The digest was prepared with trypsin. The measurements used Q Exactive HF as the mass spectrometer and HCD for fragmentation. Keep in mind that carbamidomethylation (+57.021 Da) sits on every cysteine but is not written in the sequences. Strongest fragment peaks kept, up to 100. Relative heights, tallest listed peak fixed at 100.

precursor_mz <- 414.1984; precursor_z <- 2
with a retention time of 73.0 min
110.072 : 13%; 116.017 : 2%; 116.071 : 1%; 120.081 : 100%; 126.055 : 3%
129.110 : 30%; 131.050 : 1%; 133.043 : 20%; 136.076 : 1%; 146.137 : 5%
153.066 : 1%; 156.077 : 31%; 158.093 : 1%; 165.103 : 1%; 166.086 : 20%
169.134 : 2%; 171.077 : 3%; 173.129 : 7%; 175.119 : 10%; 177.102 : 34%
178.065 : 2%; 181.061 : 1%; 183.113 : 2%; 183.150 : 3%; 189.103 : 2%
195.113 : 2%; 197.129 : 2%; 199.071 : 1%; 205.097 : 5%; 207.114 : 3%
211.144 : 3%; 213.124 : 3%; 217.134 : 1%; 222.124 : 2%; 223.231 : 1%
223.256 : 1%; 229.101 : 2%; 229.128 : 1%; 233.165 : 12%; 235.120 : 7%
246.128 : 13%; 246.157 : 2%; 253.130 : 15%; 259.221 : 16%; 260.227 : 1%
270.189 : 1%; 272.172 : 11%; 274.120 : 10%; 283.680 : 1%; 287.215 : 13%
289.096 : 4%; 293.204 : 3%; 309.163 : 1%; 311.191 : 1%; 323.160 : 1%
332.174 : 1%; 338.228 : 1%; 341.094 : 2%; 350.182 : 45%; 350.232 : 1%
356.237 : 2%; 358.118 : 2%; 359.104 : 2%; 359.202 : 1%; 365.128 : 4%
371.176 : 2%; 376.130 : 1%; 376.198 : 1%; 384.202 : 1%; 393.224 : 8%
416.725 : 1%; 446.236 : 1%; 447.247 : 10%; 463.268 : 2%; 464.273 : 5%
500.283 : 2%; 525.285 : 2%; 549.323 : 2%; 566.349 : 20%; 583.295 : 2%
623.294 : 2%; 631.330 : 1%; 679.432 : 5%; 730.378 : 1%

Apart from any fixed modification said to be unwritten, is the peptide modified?
No, none to report.

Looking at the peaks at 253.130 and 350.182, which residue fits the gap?
It works out to 97.052, which fits proline (P) (residue mass 97.053).

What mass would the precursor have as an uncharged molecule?
826.382 Da = 2 × (m/z − 1.00728).

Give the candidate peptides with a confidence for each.
1. GFCLPPH | probable, 95%

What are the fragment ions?
110.072 (imm(H)), 120.081 (imm(F)), 133.043 (imm(C(cam))), 156.077 (y1), 177.102 (a2), 183.150 (int LP-CO), 195.113 (int PP), 205.097 (b2), 211.144 (int LP), 235.120 (y2-H2O), 246.128 (int CL-CO), 253.130 (y2), 274.120 (int CL), 332.174 (y3-H2O), 350.182 (y3), 365.128 (b3), 371.176 (int CLP), 463.268 (y4), 623.294 (y5)

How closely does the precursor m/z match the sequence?
Since the calculated m/z is 414.1971, the error works out to +3.2 ppm.

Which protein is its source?
Creatine kinase B-type (CKB, P12277), residues 139 to 145.

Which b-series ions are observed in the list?
b2 and b3.